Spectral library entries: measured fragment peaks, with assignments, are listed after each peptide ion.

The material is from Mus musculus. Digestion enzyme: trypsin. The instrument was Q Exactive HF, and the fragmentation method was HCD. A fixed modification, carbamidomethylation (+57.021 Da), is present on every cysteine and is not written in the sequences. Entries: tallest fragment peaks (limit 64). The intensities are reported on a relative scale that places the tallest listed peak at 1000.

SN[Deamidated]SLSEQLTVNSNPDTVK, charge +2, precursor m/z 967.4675
126.000; 94
129.066; 81
129.102; 846 "y1-H2O"
130.086; 128 "y1-NH3"
130.215; 78
136.075; 351
147.112; 481 "y1"
167.377; 88
175.118; 1000
201.123; 144
203.066; 96 "b2"
216.097; 110
235.108; 84
240.098; 114
244.128; 101
244.164; 309
246.180; 102 "y2"
258.107; 87
261.589; 82
263.102; 115
272.087; 338 "b3-H2O"
272.171; 149
286.100; 86
290.096; 122 "b3"
296.122; 98 "internal PDT-H2O"
301.185; 515
304.971; 147
314.133; 93 "internal PDT"
345.140; 159 "internal SEQ"
347.227; 132 "y3"
357.175; 164
385.171; 136 "b4-H2O"
403.183; 102 "b4"
430.229; 126
559.307; 790 "y5"
588.309; 152
673.346; 126 "y6"
732.322; 97
740.355; 105
760.377; 181 "y7"
839.357; 85
840.386; 119
846.878; 93
874.417; 464 "y8"
935.406; 85
936.893; 120
944.424; 105 "b9-NH3"
945.908; 179
949.897; 103
958.904; 342
973.489; 193 "y9"
1036.438; 119
1074.542; 633 "y10"
1075.531; 176
1083.458; 99
1095.450; 124
1187.616; 439 "y11"
1206.510; 105
1277.588; 166
1298.644; 114 "y12-NH3"
1378.637; 397
1548.740; 125
Confidence: high, 98%

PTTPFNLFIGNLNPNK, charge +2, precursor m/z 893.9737
120.081; 888 "imm. F"
129.102; 769 "y1-H2O"
129.290; 117
130.065; 114
130.086; 186 "y1-NH3"
136.075; 426
143.117; 139
147.112; 376 "y1"
149.816; 113
153.415; 95
155.080; 110
159.091; 206
167.081; 94
169.098; 86
171.112; 363 "a2"
175.118; 387
175.188; 110
181.096; 1000 "b2-H2O"
183.112; 125
183.148; 156
185.091; 192
185.126; 89
199.107; 196 "b2"
211.143; 211
212.101; 195 "internal NP"
217.132; 159 "internal PF-CO"
222.060; 527
226.115; 138
226.154; 113
228.133; 174 "internal NL"
244.128; 486 "y2-NH3"
244.164; 506
245.127; 140 "internal PF"
254.146; 122
261.156; 178 "y2"
282.143; 709 "b3-H2O"
299.169; 109
300.155; 184 "b3"
304.978; 187
341.178; 159 "y3-NH3"
351.171; 94
358.208; 903 "y3"
359.168; 143 "internal PFN"
376.256; 142
397.777; 89
454.242; 96 "y4-H2O"
455.223; 114 "y4-NH3"
472.250; 466 "y4"
527.299; 107
583.265; 129
602.293; 137
756.401; 654 "y7"
869.479; 376 "y8"
1016.547; 569 "y9"
1017.536; 127
1053.588; 104
1487.783; 461 "y13"
Confidence: high, 99%